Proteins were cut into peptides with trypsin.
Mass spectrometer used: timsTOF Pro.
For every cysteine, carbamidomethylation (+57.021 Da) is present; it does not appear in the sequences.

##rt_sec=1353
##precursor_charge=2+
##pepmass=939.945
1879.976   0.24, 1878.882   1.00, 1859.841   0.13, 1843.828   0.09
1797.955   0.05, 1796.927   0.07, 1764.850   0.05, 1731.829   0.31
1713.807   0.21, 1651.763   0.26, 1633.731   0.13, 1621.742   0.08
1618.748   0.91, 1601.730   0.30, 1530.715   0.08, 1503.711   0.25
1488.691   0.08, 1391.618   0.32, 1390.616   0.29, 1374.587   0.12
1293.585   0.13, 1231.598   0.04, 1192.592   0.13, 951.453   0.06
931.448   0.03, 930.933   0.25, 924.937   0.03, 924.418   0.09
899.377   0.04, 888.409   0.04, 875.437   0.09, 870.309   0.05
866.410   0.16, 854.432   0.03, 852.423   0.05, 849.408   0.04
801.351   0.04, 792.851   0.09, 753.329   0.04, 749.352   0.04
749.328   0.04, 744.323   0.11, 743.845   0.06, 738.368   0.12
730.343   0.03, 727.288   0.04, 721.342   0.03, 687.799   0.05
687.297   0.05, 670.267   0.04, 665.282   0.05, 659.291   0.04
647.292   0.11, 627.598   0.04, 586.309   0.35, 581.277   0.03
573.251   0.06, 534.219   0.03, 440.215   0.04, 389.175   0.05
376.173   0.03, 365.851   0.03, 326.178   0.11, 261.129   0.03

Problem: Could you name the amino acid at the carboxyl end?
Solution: Glutamate (E).

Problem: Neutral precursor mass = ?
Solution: It comes to 1877.875 Da, via (m/z − 1.00728) × 2.

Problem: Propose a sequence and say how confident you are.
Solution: {"NICANNGIAHNNPLDIE": "99%"}

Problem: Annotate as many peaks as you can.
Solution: 376.173: y_3; 440.215: internal NPLD; 573.251: b_5; 586.309: y_5; 647.292: b_12^2+; 659.291: a_6; 670.267: b_6-17; 687.297: b_6; 727.288: b_7-17; 743.845: b_14-17^2+; 744.323: b_7; 801.351: b_15-17^2+; 866.410: b_16^2+; 930.933: precursor-18^2+; 951.453: y_8; 1192.592: y_11; 1293.585: b_12; 1390.616: b_13; 1391.618: b_13 iso1; 1503.711: b_14; 1601.730: b_15-17; 1618.748: b_15; 1633.731: y_15-18; 1651.763: y_15; 1713.807: b_16-18; 1731.829: b_16; 1764.850: y_16; 1878.882: precursor

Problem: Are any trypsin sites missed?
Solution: None.

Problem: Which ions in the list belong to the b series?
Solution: b5, b6, b7, b12, b13, b14, b15 and b16.

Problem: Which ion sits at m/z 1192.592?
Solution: m/z 1192.592: y_11, the last 11 residues (GIAHNNPLDIE), charge 1+.